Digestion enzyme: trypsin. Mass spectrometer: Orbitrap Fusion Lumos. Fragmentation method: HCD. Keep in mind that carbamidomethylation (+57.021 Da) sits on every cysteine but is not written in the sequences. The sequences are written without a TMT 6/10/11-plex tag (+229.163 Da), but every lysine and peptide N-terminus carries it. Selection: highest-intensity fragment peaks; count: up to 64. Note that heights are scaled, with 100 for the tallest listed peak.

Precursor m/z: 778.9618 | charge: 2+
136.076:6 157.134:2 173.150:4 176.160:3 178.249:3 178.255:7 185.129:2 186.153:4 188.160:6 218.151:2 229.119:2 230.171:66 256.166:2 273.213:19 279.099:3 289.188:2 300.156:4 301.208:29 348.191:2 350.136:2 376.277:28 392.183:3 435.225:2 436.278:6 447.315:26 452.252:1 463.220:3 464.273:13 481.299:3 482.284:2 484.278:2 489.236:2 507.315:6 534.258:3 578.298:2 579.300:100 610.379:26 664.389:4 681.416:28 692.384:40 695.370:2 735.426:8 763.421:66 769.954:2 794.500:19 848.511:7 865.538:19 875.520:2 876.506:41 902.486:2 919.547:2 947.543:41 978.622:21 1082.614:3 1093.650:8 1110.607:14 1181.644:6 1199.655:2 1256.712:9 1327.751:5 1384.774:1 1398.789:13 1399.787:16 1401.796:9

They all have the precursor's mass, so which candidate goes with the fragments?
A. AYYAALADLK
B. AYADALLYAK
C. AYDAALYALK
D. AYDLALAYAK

Candidate D.

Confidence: 0.99
Interpreted peaks: 136.076 imm. Y; 157.134 int. LA-28; 185.129 int. LA; 229.119 int. DL; 230.171 tag ion; 256.166 int. ALA; 273.213 a1; 279.099 int. YD; 300.156 int. DLA; 301.208 b1; 348.191 int. LAY; 376.277 y1; 392.183 int. YDL; 436.278 a2; 447.315 y2; 463.220 int. YDLA; 464.273 b2; 481.299 y7-17^2+; 579.300 b3; 610.379 y3; 664.389 y4-17; 681.416 y4; 692.384 b4; 735.426 a5; 763.421 b5; 769.954 parent-18^2+; 794.500 y5; 848.511 y6-17; 865.538 y6; 876.506 b6; 919.547 a7; 947.543 b7; 978.622 y7; 1082.614 a8; 1093.650 y8; 1110.607 b8; 1181.644 b9; 1256.712 y9